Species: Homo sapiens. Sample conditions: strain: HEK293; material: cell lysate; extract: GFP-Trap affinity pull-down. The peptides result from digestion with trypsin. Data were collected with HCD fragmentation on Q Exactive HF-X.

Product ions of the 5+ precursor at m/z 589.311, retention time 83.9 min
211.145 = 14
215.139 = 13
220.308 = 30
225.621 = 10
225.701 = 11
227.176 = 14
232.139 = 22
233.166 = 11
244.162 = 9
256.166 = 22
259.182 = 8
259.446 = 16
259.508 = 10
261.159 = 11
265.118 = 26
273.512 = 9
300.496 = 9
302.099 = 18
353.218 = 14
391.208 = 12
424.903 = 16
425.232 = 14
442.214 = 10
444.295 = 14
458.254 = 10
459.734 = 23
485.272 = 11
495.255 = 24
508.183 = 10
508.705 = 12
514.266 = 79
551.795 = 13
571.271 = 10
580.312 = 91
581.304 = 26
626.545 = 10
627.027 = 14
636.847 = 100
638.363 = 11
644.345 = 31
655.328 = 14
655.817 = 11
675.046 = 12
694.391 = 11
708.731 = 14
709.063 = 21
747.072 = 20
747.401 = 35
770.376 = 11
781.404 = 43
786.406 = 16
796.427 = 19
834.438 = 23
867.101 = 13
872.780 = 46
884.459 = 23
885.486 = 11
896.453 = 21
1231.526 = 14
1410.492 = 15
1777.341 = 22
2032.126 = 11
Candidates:
* AALADDFDTPRVVDAILGLAHHGNGQLR - very high, 99%
Chemical formula: C128H204N40O40
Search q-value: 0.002
Protein's organism: Homo sapiens
Annotation: y(6) 644.35; y(7) 781.40; y(7)++ 391.21; y(8)++ 459.73; y(9)++ 495.26; y(10)++ 551.80; y(11)++ 580.31; y(12)++ 636.85; y(12)+++ 424.90; y(17)++ 885.49; y(19)+++ 675.05; y(20)+++ 708.73; y(21)+++ 747.07; y(23)+++ 834.44; y(24)+++ 872.78; y(25)+++ 896.45; b(3) 256.17; b(15)-H2O++ 770.38; int IL 227.18; int ADD 302.10; int PRVVDA 638.36; y(20)+++ isotope 709.06; y(21)+++ isotope 747.40